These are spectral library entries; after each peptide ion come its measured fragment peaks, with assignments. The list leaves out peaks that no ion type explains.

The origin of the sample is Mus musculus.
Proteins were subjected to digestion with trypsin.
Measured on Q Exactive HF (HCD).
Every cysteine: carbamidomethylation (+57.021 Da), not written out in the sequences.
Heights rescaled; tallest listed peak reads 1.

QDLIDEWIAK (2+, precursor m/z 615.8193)
129.102, 0.78 "y(1)-H2O"
130.086, 0.46 "y(1)-NH3"
147.112, 0.80 "y(1)"
157.133, 0.05 "internal IA-CO"
159.091, 1.00 "imm(W)"
185.128, 0.10 "internal IA"
199.180, 0.21 "internal LI-CO"
200.139, 0.18 "y(2)-H2O"
201.123, 0.32 "y(2)-NH3"
216.097, 0.21 "a(2)"
218.149, 0.97 "y(2)"
226.081, 0.49 "b(2)-H2O"
227.065, 0.29 "b(2)-NH3"
227.176, 0.09 "internal LI"
229.118, 0.31 "internal DL"
244.092, 0.66 "b(2)"
245.075, 0.22 "internal DE"
272.174, 0.18 "internal WI-CO"
300.167, 0.13 "internal WI"
316.129, 0.11 "internal EW"
331.232, 0.45 "y(3)"
339.164, 0.22 "b(3)-H2O"
340.149, 0.21 "b(3)-NH3"
342.201, 0.10 "internal DLI"
357.175, 0.48 "b(3)"
358.160, 0.21 "internal IDE"
413.147, 0.05 "internal DEW-H2O"
429.210, 0.05 "internal EWI"
431.154, 0.78 "internal DEW"
452.245, 0.12 "b(4)-H2O"
453.234, 0.12 "b(4)-NH3"
471.244, 0.04 "internal LIDE"
517.313, 0.32 "y(4)"
544.238, 0.43 "internal IDEW"
567.274, 0.25 "b(5)-H2O"
606.813, 0.14 "precursor-H2O^2"
628.341, 0.05 "y(5)-H2O"
629.323, 0.05 "y(5)-NH3"
646.353, 0.34 "y(5)"
696.317, 0.44 "b(6)-H2O"
761.380, 0.91 "y(6)"
874.462, 0.35 "y(7)"
882.394, 0.29 "b(7)-H2O"
987.549, 0.18 "y(8)"
995.488, 0.10 "b(8)-H2O"
1102.579, 0.05 "y(9)"
Chance of being right: 99%

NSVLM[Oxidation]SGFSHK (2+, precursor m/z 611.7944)
129.101, 1.00 "y(1)-H2O"
130.085, 0.27 "y(1)-NH3"
147.112, 0.53 "y(1)"
174.086, 0.52 "a(2)"
184.071, 0.19 "b(2)-H2O"
202.082, 0.96 "b(2)"
283.139, 0.59 "b(3)-H2O"
284.170, 0.17 "y(2)"
301.150, 0.94 "b(3)"
371.202, 0.16 "y(3)"
662.321, 0.63 "y(6)"
809.355, 0.30 "y(7)"
858.445, 0.68 "y(8)-CH4SO"
922.442, 0.64 "y(8)"
Chance of being right: 99%

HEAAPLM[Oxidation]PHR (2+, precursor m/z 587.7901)
157.109, 0.03 "y(1)-H2O"
158.092, 0.11 "y(1)-NH3"
175.119, 1.00 "y(1)"
239.114, 0.24 "a(2)"
240.137, 0.02 "internal AAP"
249.098, 0.12 "b(2)-H2O"
267.108, 0.36 "b(2)"
320.134, 0.14 "b(3)-H2O"
338.147, 0.09 "b(3)"
392.206, 0.02 "y(3)-NH3"
409.184, 0.11 "b(4)"
409.236, 0.03 "y(3)"
555.795, 0.06 "precursor-CH4SO^2"
702.402, 0.20 "y(6)-CH4SO"
766.410, 0.07 "y(6)"
773.447, 0.09 "y(7)-CH4SO"
837.453, 0.02 "y(7)"
844.477, 0.34 "y(8)-CH4SO"
908.474, 0.11 "y(8)"
973.519, 0.17 "y(9)-CH4SO"
1037.530, 0.03 "y(9)"
Chance of being right: 99%